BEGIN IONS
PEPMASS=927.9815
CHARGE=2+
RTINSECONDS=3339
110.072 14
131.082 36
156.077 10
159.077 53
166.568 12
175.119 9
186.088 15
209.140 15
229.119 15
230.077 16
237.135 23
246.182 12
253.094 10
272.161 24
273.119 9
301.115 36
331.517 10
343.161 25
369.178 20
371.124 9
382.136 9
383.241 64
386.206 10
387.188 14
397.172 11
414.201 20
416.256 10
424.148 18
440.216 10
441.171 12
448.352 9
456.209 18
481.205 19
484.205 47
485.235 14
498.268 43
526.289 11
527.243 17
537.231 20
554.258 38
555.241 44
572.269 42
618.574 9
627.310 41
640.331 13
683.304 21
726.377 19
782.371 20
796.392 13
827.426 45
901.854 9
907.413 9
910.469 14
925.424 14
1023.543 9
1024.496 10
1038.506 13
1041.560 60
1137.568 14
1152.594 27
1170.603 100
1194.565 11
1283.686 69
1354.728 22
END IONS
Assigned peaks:
- 246.182: y2 +VK
- 383.241: y3 +H
- 498.268: y4 +D
- 627.310: y5 +E
- 726.377: y6 +V
- 827.426: y7 +T
- 1041.560: y9 +LT
- 1170.603: y10 +E
- 1283.686: y11 +L
- 1354.728: y12 +A
- 159.077: b2 +SA
- 272.161: b3 +L
- 387.188: b4 +D
- 572.269: b6 +NA
- 1023.543: y9-H2O
- 1152.594: y10-H2O
- 369.178: b4-H2O
- 484.205: b5-NH3
- 554.258: b6-H2O
- 555.241: b6-NH3
- 796.392: b8-H2O
- 131.082: a2
- 186.088: internal-NA
- 209.140: internal-HV-CO
- 229.119: internal-LD
- 230.077: internal-DN
- 237.135: internal-HV
- 253.094: internal-DH
- 301.115: internal-DNA
- 343.161: internal-LDN
- 382.136: internal-EDH
- 414.201: internal-ALDN
- 481.205: internal-VEDH
- 110.072: imm. H
Match: SALDNALELTTVEDHVK
Conf.: very strong, 99%
Chemical formula: C79H131N21O30
Calculated mass: 1853.9371 Da
Precursor mass error: +6.1 ppm
Matched intensity: 74%
Cleavages seen: 13 of 16
Measured neutral mass: 1853.948 Da
Order not shown by the fragments: S1-A2, L9-T10, V16-K17

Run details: organism=Homo sapiens. Experimental condition: clinical group: histologically normal; time: adult; material: kidney; extract: basic reversed-phase peptide fractionation; method: basic reversed-phase fractionation, LTQ Orbitrap Velos; fraction: 03. Ion dissociation was performed by HCD.